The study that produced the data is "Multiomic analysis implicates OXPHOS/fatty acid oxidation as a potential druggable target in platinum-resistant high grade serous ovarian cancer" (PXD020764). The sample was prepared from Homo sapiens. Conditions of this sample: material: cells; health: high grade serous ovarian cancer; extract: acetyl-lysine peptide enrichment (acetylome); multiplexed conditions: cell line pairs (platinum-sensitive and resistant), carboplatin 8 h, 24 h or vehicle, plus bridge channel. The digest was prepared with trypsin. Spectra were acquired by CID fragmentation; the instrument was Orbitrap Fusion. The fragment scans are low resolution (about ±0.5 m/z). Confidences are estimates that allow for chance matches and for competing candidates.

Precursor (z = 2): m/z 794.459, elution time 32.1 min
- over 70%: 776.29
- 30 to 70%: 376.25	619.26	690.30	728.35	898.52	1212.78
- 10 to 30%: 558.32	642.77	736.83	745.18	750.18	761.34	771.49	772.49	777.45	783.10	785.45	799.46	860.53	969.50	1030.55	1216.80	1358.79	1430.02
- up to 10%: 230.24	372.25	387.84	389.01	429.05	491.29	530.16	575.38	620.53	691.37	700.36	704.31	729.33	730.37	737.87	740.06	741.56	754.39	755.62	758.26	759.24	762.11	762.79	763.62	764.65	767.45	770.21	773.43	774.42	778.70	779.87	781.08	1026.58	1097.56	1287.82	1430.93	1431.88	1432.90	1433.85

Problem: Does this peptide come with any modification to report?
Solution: Yes, it bears a TMT 6/10/11-plex tag on the N-terminus, acetylation on K5 and a TMT 6/10/11-plex tag on K12.

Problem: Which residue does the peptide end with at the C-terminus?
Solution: That is lysine (K).

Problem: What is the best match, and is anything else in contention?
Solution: (tmt)-AAGEK(ac)AVAGADK(tmt)
Match probability: 0.99

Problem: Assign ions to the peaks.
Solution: 376.25: y(1), 728.35: b(5), 690.30: y(5), 1212.78: b(11), 619.26: y(4), 898.52: b(7), 785.45: precursor-H2O^2, 969.50: b(8), 860.53: y(7), 558.32: b(4), 1030.55: y(8), 771.49: y(6)-H2O or a(6), 799.46: b(6), 1216.80: y(10), 491.29: y(2), 1026.58: b(9), 1287.82: y(11), 372.25: b(2), 700.36: a(5), 1097.56: b(10), 429.05: b(3), 530.16: a(4), 691.37: y(5)+i, 729.33: b(5)+i